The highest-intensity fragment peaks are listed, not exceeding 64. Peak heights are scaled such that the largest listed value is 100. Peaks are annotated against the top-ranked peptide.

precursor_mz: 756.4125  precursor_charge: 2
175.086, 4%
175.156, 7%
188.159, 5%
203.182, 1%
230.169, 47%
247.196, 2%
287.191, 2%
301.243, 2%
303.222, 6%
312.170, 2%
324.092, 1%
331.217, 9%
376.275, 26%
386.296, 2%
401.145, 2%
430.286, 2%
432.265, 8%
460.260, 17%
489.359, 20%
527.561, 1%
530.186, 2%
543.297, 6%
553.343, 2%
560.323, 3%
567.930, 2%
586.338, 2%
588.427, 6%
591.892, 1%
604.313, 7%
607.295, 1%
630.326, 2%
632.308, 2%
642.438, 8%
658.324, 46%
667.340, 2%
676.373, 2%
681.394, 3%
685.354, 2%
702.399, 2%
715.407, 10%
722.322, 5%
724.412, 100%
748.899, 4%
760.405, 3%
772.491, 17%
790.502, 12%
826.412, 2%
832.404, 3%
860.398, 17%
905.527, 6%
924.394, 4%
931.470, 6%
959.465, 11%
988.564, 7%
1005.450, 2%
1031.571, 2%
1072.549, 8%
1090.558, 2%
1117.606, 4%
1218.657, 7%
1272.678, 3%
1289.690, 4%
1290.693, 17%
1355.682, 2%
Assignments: 376.275: y1, 489.359: y2, 588.427: y3, 790.502: y4, 905.527: y5, 331.217: b1, 460.260: b2, 607.295: b3, 722.322: b4, 924.394: b5, 772.491: y4-H2O, 988.564: y6-CH4SO, 1117.606: y7-CH4SO, 543.297: b3-CH4SO, 658.324: b4-CH4SO, 860.398: b5-CH4SO, 959.465: b6-CH4SO, 1005.450: b6-H2O, 1072.549: b7-CH4SO, 303.222: a1, 432.265: a2, 724.412: parent-CH4SO^2, 230.169: intact tag
Ranking:
- (+229.16)-TEM(+15.99)DW(+15.99)VLK(+229.16) | 90%
Modified residues: a TMT 6/10/11-plex tag on the N-terminus, oxidation on M3, oxidation on W5 and a TMT 6/10/11-plex tag on K8; Calculated mass: 1510.8107 Da; Mass error: -0.2 ppm; Matched intensity: 73%; Bond coverage: 7 of 7; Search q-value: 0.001; Protein match: Heterogeneous nuclear ribonucleoprotein F (Hnrnpf, Q9Z2X1); Residues: 91-98; Order not fixed by the main ion series: none

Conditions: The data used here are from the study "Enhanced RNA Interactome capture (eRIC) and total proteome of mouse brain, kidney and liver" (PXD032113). Organism: Mus musculus. Conditions of this sample: strain: C57BL/6J; genotype: wild type. The protein sample was treated with trypsin for digestion. Acquisition instrument: Orbitrap Fusion Lumos.